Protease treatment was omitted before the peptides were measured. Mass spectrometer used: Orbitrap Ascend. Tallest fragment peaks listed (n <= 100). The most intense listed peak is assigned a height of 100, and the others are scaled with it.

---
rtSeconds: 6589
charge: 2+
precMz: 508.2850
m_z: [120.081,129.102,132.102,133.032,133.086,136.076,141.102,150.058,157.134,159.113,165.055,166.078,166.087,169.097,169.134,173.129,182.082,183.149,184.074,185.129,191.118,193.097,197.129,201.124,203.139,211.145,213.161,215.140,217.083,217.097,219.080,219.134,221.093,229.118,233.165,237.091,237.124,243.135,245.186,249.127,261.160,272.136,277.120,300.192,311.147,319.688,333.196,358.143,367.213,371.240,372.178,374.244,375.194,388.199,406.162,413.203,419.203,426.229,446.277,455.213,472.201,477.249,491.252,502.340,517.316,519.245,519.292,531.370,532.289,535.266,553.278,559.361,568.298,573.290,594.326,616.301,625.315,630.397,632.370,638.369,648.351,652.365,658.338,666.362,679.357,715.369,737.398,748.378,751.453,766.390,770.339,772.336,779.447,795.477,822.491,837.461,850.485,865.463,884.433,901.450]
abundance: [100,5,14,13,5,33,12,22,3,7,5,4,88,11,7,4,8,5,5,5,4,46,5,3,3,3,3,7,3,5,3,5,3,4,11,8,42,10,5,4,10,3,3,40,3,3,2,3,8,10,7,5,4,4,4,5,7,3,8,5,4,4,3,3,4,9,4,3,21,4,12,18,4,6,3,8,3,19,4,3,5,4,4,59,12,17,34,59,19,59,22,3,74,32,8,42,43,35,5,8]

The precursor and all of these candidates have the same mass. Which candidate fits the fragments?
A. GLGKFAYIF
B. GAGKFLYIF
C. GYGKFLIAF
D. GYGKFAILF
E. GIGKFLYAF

C, which is GYGKFLIAF.

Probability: 0.99
Interpreted peaks: 120.081 is imm(F), 136.076 is imm(Y), 157.134 is internal IA-CO, 166.087 is y1, 185.129 is internal IA, 193.097 is a2, 221.093 is b2, 233.165 is internal FL-CO, 237.124 is y2, 261.160 is internal FL, 374.244 is internal FLI, 388.199 is b4-H2O, 446.277 is internal GKFL, 502.340 is internal KFLI, 535.266 is b5-H2O, 553.278 is b5, 638.369 is a6, 648.351 is b6-H2O, 666.362 is b6, 751.453 is a7, 779.447 is b7, 795.477 is y7, 822.491 is a8, 850.485 is b8
Likely interfering peptide: IEEFPVPAL (2+, m/z 507.78): 132.102 is y1, 203.139 is y2, 243.135 is b2, 300.192 is y3, 372.178 is b3, 519.245 is b4, 616.301 is b5, 715.369 is b6